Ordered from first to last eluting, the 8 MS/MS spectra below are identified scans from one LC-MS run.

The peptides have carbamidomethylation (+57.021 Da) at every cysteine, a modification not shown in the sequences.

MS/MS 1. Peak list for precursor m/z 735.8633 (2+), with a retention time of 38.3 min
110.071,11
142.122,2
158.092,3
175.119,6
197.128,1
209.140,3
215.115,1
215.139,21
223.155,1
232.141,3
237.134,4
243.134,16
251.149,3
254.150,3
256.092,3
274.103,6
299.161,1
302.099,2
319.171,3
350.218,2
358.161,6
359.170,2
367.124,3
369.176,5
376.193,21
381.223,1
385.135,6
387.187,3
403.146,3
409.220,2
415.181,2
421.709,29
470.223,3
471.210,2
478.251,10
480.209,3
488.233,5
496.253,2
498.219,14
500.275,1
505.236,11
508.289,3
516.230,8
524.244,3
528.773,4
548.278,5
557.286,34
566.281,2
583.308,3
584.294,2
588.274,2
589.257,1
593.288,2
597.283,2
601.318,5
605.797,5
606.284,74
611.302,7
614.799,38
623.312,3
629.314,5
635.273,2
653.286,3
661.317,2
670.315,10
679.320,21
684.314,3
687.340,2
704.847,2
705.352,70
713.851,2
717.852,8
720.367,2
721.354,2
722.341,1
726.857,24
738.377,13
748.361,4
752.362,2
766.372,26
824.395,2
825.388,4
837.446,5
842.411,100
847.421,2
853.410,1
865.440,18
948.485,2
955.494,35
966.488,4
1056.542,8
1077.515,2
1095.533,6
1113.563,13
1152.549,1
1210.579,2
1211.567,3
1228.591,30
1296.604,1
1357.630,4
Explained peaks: 175.119 is y1 +R, 232.141 is y2 +G, 319.171 is y3 +S, 376.193 is y4 +G, 1095.533 is b9, 1152.549 is b10 +G, 1296.604 is b12 +SG, 158.092 is y1-NH3, 215.115 is y2-NH3, 359.170 is y4-NH3, 1077.515 is b9-H2O, 726.857 is prec-H2O++
Candidate: RFRFNSESAGSGR (confidence 90%)
Precursor error: -0.2 ppm
Bonds covered: 4 of 12

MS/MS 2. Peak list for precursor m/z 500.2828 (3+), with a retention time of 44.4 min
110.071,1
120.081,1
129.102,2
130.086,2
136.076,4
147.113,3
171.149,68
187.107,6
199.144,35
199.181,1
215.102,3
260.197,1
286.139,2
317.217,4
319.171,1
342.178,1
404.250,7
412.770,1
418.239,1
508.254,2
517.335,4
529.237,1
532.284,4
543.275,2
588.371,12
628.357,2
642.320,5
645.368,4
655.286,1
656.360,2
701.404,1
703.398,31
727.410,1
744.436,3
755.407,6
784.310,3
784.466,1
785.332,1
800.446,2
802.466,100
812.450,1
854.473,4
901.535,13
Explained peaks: 319.171 is y3 +SGR, 418.239 is y4 +V, 532.284 is y5 +N, 645.368 is y6 +L, 744.436 is y7 +V, 529.237 is b4, 642.320 is b5 +L, 755.407 is b6 +I, 854.473 is b7 +V, 727.410 is y7-NH3
Candidate: RQDELIVLNVSGR (confidence 90%)
Precursor error: +0.2 ppm
Bonds covered: 7 of 12
Probable co-eluting peptide: VVVDALSGLK (2+, m/z 500.80): 147.113 is y1, 199.144 is b2, 260.197 is y2, 317.217 is y3, 404.250 is y4, 517.335 is y5, 588.371 is y6, 703.398 is y7, 802.466 is y8, 901.535 is y9

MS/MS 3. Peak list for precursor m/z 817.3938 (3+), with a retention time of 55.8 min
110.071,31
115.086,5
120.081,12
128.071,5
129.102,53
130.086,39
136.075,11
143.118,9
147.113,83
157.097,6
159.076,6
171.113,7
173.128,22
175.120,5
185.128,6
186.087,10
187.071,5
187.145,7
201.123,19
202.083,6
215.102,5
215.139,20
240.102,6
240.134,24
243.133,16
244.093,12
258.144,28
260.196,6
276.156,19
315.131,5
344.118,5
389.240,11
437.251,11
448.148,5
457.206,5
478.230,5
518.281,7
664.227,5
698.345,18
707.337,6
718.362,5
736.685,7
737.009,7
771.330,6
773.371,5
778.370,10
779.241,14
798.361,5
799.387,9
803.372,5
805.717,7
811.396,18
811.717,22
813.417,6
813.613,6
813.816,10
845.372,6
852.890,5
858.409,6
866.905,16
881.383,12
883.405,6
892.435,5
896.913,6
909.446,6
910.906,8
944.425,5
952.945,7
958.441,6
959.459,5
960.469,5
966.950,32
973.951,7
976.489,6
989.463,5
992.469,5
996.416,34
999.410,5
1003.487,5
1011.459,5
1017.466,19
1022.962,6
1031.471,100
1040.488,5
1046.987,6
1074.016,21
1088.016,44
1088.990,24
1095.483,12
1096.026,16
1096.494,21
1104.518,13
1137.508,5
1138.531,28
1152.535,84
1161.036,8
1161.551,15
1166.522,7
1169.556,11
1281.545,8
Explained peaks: 147.113 is y1 +K, 276.156 is y2 +E, 389.240 is y3 +L, 518.281 is y4 +E, 718.362 is y6 +AE, 1003.487 is y15++, 698.345 is y16+++ +S, 1104.518 is y17++ +D, 736.685 is y17+++, 243.133 is b2 +LE, 866.905 is b13++, 966.950 is b15++ +AE, 1031.471 is b16++ +E, 1088.016 is b17++ +L, 1152.535 is b18++ +E, 129.102 is y1-H2O, 130.086 is y1-NH3, 258.144 is y2-H2O, 958.441 is b15-NH3++, 1022.962 is b16-NH3++, 215.139 is a2, 811.396 is prec-H2O+++, 811.717 is prec-NH3+++, 159.076 is int(DA-CO), 187.071 is int(DA), 120.081 is imm F, 136.075 is imm Y
Candidate: LEDSYRFQFFQRDAEELEK (confidence 90%)
Precursor error: +1.9 ppm
Bonds covered: 8 of 18

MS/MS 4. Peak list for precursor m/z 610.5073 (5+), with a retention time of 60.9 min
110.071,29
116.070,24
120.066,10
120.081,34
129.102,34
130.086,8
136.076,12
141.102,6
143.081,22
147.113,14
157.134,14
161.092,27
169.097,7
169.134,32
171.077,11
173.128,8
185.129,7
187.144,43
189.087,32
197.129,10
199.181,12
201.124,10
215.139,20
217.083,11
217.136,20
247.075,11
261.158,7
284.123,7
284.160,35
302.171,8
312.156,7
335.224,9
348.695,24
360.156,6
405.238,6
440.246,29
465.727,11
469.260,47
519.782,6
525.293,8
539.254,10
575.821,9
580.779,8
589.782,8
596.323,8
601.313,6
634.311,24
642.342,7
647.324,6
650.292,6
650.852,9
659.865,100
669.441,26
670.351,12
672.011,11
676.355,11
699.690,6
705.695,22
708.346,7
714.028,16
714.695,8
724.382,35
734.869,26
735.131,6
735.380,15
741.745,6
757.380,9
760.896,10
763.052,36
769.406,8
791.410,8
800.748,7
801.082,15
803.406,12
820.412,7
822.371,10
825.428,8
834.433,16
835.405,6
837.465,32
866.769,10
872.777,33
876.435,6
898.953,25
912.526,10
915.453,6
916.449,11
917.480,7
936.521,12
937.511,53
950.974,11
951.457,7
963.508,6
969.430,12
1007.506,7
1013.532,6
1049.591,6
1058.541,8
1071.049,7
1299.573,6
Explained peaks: 147.113 is y1 +K, 669.441 is y6, 335.224 is y6++, 912.526 is y8 +NE, 1049.591 is y9 +H, 525.293 is y9++, 575.821 is y10++ +T, 659.865 is y12++ +PA, 440.246 is y12+++, 760.896 is y14++ +SD, 898.953 is y16++ +FE, 642.342 is y17+++ +K, 1013.532 is y18++ +T, 714.028 is y19+++ +N, 763.052 is y20+++ +F, 800.748 is y21+++ +L, 834.433 is y22+++ +T, 872.777 is y23+++ +D, 916.449 is y24+++ +M, 189.087 is b2 +ST, 302.171 is b3 +L, 129.102 is y1-H2O, 130.086 is y1-NH3, 650.852 is y12-H2O++, 171.077 is b2-H2O, 284.160 is b3-H2O, 161.092 is a2, 284.123 is int(DPA), 360.156 is int(LMD), 650.292 is int(PATHNE), 110.071 is imm H, 120.081 is imm F, 801.082 is y21+++ isotope
Candidate: STLMDTLFNTKFESDPATHNEPGVRLK (confidence 99%)
Precursor error: -0.7 ppm
Bonds covered: 17 of 26
Probable co-eluting peptide: LLSHCLLVTLASHHPADFTPAVHASLDK (5+, m/z 610.92): 670.351 is y6, 724.382 is b6, 837.465 is b7, 937.511 is y9

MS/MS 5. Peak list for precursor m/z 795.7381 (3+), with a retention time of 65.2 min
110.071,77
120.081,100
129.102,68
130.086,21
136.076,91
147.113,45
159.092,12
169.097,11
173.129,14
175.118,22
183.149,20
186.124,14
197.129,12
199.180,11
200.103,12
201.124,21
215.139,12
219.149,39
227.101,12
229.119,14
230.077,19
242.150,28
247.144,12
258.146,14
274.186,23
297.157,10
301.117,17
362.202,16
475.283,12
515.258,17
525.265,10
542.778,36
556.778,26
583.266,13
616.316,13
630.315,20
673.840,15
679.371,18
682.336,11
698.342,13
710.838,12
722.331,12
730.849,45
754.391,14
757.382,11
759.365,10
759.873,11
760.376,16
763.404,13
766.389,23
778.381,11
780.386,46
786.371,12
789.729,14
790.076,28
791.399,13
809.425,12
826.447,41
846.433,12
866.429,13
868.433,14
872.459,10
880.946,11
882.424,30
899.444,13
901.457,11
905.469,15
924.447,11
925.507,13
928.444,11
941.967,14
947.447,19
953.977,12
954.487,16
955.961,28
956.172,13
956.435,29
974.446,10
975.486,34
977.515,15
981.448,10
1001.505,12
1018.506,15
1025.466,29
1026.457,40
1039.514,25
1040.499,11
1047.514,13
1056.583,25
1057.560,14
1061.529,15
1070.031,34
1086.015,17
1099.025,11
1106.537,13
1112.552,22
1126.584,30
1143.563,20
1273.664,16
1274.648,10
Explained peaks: 147.113 is y1 +K, 362.202 is y3 +SQ, 475.283 is y4 +L, 679.371 is y6 +GF, 826.447 is y7 +F, 925.507 is y8 +V, 1126.584 is y10 +SN, 1273.664 is y11 +F, 905.469 is y15++, 1070.031 is y18++ +SEI, 1143.563 is y19++ +F, 247.144 is b2 +VF, 846.433 is b7, 975.486 is b8 +E, 1112.552 is b9 +H, 556.778 is b9++, 630.315 is b10++ +F, 673.840 is b11++ +S, 730.849 is b12++ +N, 780.386 is b13++ +V, 882.424 is b15++ +FG, 955.961 is b16++ +F, 129.102 is y1-H2O, 130.086 is y1-NH3, 258.146 is y2-NH3, 809.425 is y7-NH3, 1061.529 is y18-NH3++, 722.331 is b12-NH3++, 947.447 is b16-NH3++, 1047.514 is b18-NH3++, 219.149 is a2, 789.729 is prec-H2O+++, 790.076 is prec-NH3+++, 173.129 is int(LS-CO), 201.124 is int(LS), 110.071 is imm H, 120.081 is imm F
Candidate: VFSEIRNEHFSNVFGFLSQK (confidence 99%)
Precursor error: +0.5 ppm
Bonds covered: 15 of 19

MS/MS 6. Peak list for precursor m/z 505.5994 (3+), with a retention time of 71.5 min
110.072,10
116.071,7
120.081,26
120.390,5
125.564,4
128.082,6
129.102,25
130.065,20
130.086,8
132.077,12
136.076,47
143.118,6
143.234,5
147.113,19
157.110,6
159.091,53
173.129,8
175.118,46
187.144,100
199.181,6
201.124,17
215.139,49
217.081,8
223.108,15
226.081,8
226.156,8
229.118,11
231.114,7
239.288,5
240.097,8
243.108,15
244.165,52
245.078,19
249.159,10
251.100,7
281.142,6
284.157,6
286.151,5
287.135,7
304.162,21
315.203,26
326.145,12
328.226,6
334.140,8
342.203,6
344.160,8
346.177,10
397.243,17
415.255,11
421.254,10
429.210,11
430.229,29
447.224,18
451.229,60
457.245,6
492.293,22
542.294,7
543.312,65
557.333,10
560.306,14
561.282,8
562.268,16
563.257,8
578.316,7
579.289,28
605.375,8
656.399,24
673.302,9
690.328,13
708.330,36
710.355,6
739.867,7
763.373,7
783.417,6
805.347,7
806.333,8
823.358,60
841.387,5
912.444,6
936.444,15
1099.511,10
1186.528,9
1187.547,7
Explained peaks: 147.113 is y1 +K, 244.165 is y2 +P, 315.203 is y3 +A, 430.229 is y4 +D, 543.312 is y5 +L, 656.399 is y6 +L, 243.108 is b2 +NQ, 344.160 is b3 +T, 457.245 is b4 +L, 129.102 is y1-H2O, 130.086 is y1-NH3, 226.156 is y2-H2O, 226.081 is b2-NH3, 326.145 is b3-H2O, 841.387 is b7-H2O, 342.203 is int(LLD), 159.091 is imm W
Candidate: NQTLTDWLLDAPK (confidence 99%)
Precursor error: -0.8 ppm
Bonds covered: 9 of 12

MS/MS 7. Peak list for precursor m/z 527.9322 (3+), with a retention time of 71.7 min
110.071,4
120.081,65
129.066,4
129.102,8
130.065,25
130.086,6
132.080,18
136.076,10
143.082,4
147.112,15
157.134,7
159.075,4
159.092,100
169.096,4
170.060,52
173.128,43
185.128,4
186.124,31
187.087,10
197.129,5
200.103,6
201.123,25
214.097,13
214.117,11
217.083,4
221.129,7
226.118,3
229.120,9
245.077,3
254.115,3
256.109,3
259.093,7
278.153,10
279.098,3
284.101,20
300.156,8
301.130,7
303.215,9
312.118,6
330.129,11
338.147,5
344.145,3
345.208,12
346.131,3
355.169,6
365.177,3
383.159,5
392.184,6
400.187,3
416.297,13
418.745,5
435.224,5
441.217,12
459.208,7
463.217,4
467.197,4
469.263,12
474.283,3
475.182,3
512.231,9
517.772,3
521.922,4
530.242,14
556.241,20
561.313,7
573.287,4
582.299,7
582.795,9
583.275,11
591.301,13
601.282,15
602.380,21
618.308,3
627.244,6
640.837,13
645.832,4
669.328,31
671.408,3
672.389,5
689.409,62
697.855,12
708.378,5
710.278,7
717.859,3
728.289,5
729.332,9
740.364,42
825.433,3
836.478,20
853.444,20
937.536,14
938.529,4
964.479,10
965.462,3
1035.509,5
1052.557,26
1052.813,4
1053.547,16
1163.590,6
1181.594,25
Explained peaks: 147.112 is y1 +K, 278.153 is y2 +M, 441.217 is y3 +Y, 556.241 is y4 +D, 669.328 is y5 +L, 740.364 is y6 +A, 853.444 is y7 +L, 1052.557 is y9 +AQ, 201.123 is b2 +TV, 459.208 is b4 +EE, 530.242 is b5 +A, 601.282 is b6 +A, 729.332 is b7 +Q, 129.102 is y1-H2O, 130.086 is y1-NH3, 964.479 is y8-NH3, 1035.509 is y9-NH3, 517.772 is y9-H2O++, 618.308 is y11-NH3++, 512.231 is b5-H2O, 583.275 is b6-H2O, 173.128 is a2, 573.287 is a6, 521.922 is prec-H2O+++, 300.156 is int(ALD), 312.118 is int(EEA-H2O), 330.129 is int(EEA), 392.184 is int(LDY), 463.217 is int(ALDY), 136.076 is imm Y
Candidate: TVEEAAQLALDYMK (confidence 99%)
Precursor error: -0.5 ppm
Bonds covered: 11 of 13
Probable co-eluting peptide: WNVEDTFSWLRK (3+, m/z 527.60): 301.130 is b2, 303.215 is y2, 416.297 is y3, 602.380 is y4, 689.409 is y5, 836.478 is y6, 1181.594 is y9

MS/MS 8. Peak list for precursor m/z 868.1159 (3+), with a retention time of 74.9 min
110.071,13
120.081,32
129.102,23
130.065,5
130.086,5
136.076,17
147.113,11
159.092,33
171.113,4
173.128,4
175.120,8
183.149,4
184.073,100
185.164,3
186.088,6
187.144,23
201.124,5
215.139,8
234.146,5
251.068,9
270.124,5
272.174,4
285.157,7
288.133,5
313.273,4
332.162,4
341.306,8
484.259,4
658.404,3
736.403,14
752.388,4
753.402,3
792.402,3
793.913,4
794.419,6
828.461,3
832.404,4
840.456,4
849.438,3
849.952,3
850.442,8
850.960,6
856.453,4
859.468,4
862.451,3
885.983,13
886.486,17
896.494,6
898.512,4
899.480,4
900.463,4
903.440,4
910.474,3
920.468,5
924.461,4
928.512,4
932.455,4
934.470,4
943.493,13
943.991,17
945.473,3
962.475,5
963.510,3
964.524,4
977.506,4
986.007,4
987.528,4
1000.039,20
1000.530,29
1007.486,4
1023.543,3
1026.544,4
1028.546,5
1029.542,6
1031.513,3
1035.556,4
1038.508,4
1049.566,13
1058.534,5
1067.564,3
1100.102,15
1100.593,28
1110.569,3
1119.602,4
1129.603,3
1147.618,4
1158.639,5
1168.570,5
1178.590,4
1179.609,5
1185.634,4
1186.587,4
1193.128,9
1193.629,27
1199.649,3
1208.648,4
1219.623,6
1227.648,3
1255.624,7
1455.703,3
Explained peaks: 147.113 is y1 +K, 234.146 is y2 +S, 792.402 is y6, 920.468 is y7 +Q, 1168.570 is y9 +TF, 1255.624 is y10 +S, 1455.703 is y12 +SL, 977.506 is y18++, 963.510 is b9, 1147.618 is b11 +LA, 129.102 is y1-H2O, 130.086 is y1-NH3, 903.440 is y7-NH3, 332.162 is b3-H2O, 832.404 is b8-H2O, 945.473 is b9-H2O, 1129.603 is b11-H2O, 862.451 is prec-NH3+++, 120.081 is imm F, 136.076 is imm Y, 159.092 is imm W
Candidate: YSVWIGGSILASLSTFQQMWISK (confidence 90%)
Precursor error: -1.6 ppm
Bonds covered: 9 of 22

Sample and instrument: The study covers Homo sapiens and Mus musculus. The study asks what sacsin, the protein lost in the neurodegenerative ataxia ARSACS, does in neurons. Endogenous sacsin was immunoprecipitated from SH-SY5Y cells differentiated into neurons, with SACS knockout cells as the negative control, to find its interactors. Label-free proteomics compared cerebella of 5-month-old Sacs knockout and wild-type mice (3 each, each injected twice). The enzyme used for digestion was trypsin. Frag. method: HCD.